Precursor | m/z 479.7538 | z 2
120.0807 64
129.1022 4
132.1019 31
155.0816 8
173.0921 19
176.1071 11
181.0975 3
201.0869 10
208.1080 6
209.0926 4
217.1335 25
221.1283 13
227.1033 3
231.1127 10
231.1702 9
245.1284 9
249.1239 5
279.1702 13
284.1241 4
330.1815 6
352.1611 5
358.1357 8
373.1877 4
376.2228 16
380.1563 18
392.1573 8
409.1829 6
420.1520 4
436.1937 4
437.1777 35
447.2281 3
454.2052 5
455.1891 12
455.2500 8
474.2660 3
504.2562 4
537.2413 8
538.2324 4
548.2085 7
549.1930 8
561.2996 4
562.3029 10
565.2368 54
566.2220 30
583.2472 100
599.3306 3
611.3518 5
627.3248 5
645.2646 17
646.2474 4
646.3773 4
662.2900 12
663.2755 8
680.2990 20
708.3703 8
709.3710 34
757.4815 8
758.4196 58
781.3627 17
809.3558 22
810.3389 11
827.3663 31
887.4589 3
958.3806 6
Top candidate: AEFRPPEL
Certainty: firm
Next best: none close
PTMs: none
Elemental formula: C44H67N11O13
Matched intensity: 22%
Bond coverage: 5 of 7
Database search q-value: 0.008
Protein: Mediator of RNA polymerase II transcription subunit 13-like (MED13L, Q71F56)
Position in protein: 644-651
Protein's organism: Homo sapiens
Precursor neutral mass: 957.493 Da
Residues the ladder does not order: P5-E7
Peak labels: 132.1019: y1, 455.2500: y4, 611.3518: y5, 758.4196: y6, 887.4589: y7, 201.0869: b2, 504.2562: b4, 173.0921: a2, 120.0807: Imm-F

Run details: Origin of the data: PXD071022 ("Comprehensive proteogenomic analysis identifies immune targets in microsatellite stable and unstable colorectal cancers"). The sample is from Homo sapiens. Sample conditions: material: primary tumor tissue (large intestine); clinical group: colorectal adenocarcinoma; extract: HLA class I peptides (W6/32 immunoprecipitation). The peptides were analyzed without enzymatic digestion. Data acquired on Orbitrap Ascend.